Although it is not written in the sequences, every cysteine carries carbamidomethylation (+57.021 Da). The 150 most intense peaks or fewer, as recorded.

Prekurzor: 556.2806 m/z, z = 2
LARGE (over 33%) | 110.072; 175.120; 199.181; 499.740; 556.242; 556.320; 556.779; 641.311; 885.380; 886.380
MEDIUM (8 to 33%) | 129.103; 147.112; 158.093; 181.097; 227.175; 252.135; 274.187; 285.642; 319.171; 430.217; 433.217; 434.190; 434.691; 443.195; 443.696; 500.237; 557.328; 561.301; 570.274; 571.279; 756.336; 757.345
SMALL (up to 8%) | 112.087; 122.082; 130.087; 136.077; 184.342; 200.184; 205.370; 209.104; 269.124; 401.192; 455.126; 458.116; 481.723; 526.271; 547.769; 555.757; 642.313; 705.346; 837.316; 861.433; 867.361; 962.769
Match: IIEDAHNSGR
Certainty: 99%
Elemental formula: C45H74N16O17
Precursor mass error: +4.4 ppm
Bonds covered: 8 of 9
From protein: Ethanolamine-phosphate phospho-lyase (ETNPPL, Q8TBG4)
Measured neutral mass: 1110.547 Da
Labelled peaks: 175.120 (y1), 319.171 (y3), 433.217 (y4), 570.274 (y5), 285.642 (y5(2+)), 641.311 (y6), 756.336 (y7), 885.380 (y8), 443.195 (y8(2+)), 499.740 (y9(2+)), 227.175 (b2), 158.093 (y1-NH3), 867.361 (y8-H2O), 434.190 (y8-H2O(2+)), 199.181 (a2), 547.769 (precursor-NH3(2+)), 209.104 (AH internal), 110.072 (imm. H), 112.087 (imm. R-NH3), 200.184 (a2 13C), 434.691 (y8-H2O(2+) 13C), 443.696 (y8(2+) 13C), 500.237 (y9(2+) 13C), 571.279 (y5 13C), 642.313 (y6 13C), 757.345 (y7 13C), 886.380 (y8 13C)

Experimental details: Origin (species): Homo sapiens. Conditions of this sample: method: Q Exactive, LC-MS/MS. Enzyme: trypsin. Fragmentation technique: HCD.